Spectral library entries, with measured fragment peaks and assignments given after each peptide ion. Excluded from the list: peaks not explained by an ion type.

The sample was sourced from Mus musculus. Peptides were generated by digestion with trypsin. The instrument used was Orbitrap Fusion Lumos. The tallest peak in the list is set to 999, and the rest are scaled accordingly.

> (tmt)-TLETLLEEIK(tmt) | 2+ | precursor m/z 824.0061
{230.170, 999} = intact tag
{303.224, 83} = a1
{331.218, 274} = b1
{376.276, 753} = y1
{444.302, 132} = b2
{489.360, 289} = y2
{573.344, 184} = b3
{618.404, 111} = y3
{674.393, 151} = b4
{747.446, 131} = y4
{787.476, 182} = b5
{860.528, 98} = y5
{900.561, 93} = b6
{1029.605, 134} = b7
{1074.661, 77} = y7
{1158.643, 112} = b8
Confidence: high

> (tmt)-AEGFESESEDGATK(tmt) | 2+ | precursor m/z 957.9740
{230.170, 999} = intact tag
{273.213, 168} = a1
{301.207, 287} = b1
{376.276, 207} = y1
{402.255, 77} = a2
{430.251, 220} = b2
{477.323, 178} = y2
{487.272, 151} = b3
{605.382, 351} = y4
{606.346, 102} = a4
{634.340, 174} = b4
{763.384, 177} = b5
{850.413, 73} = b6
{1048.477, 61} = b8-H2O
{1310.556, 131} = b10
{1438.617, 71} = b12
Confidence: high

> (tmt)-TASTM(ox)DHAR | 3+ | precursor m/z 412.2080
{158.093, 156} = y1-NH3
{175.119, 741} = y1
{192.111, 352} = y3²⁺
{209.104, 210} = internal HA
{225.099, 99} = internal DH-CO
{229.130, 105} = y2-NH3
{230.171, 353} = intact tag
{246.157, 771} = y2
{253.094, 249} = internal DH
{303.224, 240} = a1
{324.131, 65} = internal DHA
{331.219, 835} = b1
{366.189, 160} = y3-NH3
{374.261, 287} = a2
{383.216, 999} = y3
{384.245, 77} = b2-H2O
{402.256, 968} = b2
{461.293, 268} = a3
{471.277, 399} = b3-H2O
{481.216, 67} = y4-NH3
{489.288, 657} = b3
{498.243, 315} = y4
{562.340, 166} = a4
{572.325, 239} = b4-H2O
{581.279, 265} = y5-CH4SO
{590.335, 180} = b4
{682.327, 72} = y6-CH4SO
Confidence: high

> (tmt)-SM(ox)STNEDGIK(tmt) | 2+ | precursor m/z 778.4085
{230.171, 999} = intact tag
{289.208, 337} = a1
{317.203, 260} = b1
{376.277, 524} = y1
{487.273, 112} = b3-CH4SO
{489.362, 92} = y2
{546.382, 548} = y3
{588.320, 90} = b4-CH4SO
{661.410, 106} = y4
{746.408, 443} = precursor-CH4SO²⁺
{790.453, 72} = y5
{831.407, 94} = b6-CH4SO
{904.498, 82} = y6
{946.433, 293} = b7-CH4SO
{1003.456, 94} = b8-CH4SO
{1005.545, 84} = y7
{1092.573, 56} = y8
{1175.610, 92} = y9-CH4SO
Confidence: high

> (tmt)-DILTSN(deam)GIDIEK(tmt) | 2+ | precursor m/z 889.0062
{230.171, 712} = intact tag
{286.140, 28} = internal N(deam)GI
{345.198, 999} = b1
{376.277, 371} = y1
{401.168, 39} = internal N(deam)GID
{430.287, 312} = a2
{458.282, 473} = b2
{505.320, 176} = y2
{543.372, 84} = a3
{571.367, 319} = b3
{618.404, 259} = y3
{644.419, 41} = a4
{654.404, 67} = b4-H2O
{672.415, 128} = b4
{733.431, 80} = y4
{741.436, 35} = b5-H2O
{759.447, 73} = b5
{874.473, 198} = b6
{903.537, 312} = y6
{931.495, 41} = b7
{1018.564, 84} = y7
{1105.596, 61} = y8
{1159.605, 79} = b9
{1206.643, 44} = y9
Confidence: high